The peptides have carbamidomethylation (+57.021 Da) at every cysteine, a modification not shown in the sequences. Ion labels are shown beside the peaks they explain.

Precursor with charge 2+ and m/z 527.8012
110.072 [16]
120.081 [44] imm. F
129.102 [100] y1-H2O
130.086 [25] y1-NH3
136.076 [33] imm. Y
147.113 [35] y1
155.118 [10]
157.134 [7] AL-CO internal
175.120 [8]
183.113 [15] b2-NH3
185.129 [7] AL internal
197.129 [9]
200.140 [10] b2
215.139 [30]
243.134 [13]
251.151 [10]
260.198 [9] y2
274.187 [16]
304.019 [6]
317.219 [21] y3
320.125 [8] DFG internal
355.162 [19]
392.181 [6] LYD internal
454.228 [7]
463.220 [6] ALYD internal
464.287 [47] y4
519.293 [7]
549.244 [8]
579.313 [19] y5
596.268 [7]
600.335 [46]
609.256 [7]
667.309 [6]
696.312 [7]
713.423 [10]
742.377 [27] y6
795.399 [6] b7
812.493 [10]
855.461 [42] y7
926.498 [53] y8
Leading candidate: KALYDFGLK
Confidence: confident, 99%
Alternative assignments: none found
Formula: C51H79N11O13; Calculated mass: 1053.5859 Da; Backbone bonds with an ion: 8 of 8; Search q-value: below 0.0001; Protein: Geranyltranstransferase (ispA, A0AAI8QFN9); Protein positions: 200-208; Observed mass: 1053.588 Da

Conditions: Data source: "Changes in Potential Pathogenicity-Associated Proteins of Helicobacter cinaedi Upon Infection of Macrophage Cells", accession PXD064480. Sample origin: Helicobacter cinaedi CCUG 18818 = ATCC BAA-847. Sample conditions: strain: ATCC BAA-847. Proteolysis was carried out with trypsin. MS instrument: Q Exactive HF.